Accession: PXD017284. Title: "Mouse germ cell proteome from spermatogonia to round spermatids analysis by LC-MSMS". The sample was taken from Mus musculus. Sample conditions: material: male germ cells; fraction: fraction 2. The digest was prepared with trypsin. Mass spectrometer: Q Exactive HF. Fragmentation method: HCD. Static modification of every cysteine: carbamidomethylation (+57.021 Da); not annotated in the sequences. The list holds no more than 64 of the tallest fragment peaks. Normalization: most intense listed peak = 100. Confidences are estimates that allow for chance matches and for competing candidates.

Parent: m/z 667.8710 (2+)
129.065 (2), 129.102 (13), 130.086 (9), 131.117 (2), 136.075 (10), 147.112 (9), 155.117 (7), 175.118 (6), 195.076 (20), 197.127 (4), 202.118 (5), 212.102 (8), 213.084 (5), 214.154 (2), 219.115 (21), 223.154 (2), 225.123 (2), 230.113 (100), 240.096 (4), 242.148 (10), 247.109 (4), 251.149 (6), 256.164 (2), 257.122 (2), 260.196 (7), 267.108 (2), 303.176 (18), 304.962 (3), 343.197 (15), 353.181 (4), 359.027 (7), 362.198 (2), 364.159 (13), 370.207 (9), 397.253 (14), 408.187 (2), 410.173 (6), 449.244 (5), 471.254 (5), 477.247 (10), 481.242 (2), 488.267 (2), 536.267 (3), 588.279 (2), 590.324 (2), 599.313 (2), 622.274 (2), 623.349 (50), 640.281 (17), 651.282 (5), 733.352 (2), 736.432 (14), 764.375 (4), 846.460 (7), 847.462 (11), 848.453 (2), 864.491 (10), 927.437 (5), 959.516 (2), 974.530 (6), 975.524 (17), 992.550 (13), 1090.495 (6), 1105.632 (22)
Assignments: y1-18 at 129.102; y1-17 at 130.086; y1 at 147.112; a2 at 202.118; b2-18 at 212.102; b2-17 at 213.084; int. QI-28 at 214.154; int. HI-28 at 223.154; b2 at 230.113; int. QI at 242.148; int. HI at 251.149; int. QQ at 257.122; y2 at 260.196; int. EH at 267.108; y5-18(2+) at 303.176; b3 at 343.197; int. PEH at 364.159; int. QIQ at 370.207; y3 at 397.253; b4 at 471.254; int. LPEH at 477.247; y8-17(2+) at 488.267; b5 at 599.313; y5 at 623.349; y6 at 736.432; y7-17 at 847.462; y7 at 864.491; y8-18 at 974.530; y8-17 at 975.524; y8 at 992.550; y9 at 1105.632
Best hit: TQIQQLPEHIK (0.99)
Mods: none | Elemental formula: C59H99N17O18 | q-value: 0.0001 | Taxon: Mus musculus | Precursor neutral mass: 1333.727 Da | Residues the ladder does not order: T1-Q2, P7-E8